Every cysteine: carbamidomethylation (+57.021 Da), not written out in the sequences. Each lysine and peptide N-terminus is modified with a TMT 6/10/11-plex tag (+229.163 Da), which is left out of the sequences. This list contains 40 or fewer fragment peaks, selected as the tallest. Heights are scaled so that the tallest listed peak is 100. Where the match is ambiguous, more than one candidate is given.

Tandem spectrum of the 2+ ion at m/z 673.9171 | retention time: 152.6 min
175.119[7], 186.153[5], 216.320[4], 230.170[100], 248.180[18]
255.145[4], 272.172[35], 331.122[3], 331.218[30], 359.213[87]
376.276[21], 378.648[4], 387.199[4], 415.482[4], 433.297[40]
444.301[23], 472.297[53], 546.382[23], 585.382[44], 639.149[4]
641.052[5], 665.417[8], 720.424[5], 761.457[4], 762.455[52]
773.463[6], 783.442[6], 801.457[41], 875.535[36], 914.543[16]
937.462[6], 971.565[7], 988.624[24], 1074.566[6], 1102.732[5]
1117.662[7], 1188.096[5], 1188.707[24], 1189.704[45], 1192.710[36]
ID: EILSELGK
Confidence: 99%
Other candidates: none found
Mass error: -1.9 ppm; Backbone bonds with an ion: 6 of 7; Protein: Stalled ribosome sensor GCN1 (GCN1, Q92616); Residues: 28-35; Species: Homo sapiens; Order not fixed by the main ion series: S4-E5
Labelled peaks:
* 230.170 = whole tag
* 359.213 = b1
* 472.297 = b2
* 762.455 = y5
* 585.382 = b3
* 801.457 = b5
* 433.297 = y2
* 875.535 = y6
* 331.218 = a1
* 988.624 = y7
* 546.382 = y3
* 444.301 = a2
* 376.276 = y1
* 914.543 = b6
* 971.565 = b7
* 773.463 = a5
* 783.442 = b5-H2O

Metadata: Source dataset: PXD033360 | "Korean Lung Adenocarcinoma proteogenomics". Sample from Homo sapiens. Digestion enzyme: trypsin. Spectra were acquired by HCD fragmentation; the instrument was Q Exactive.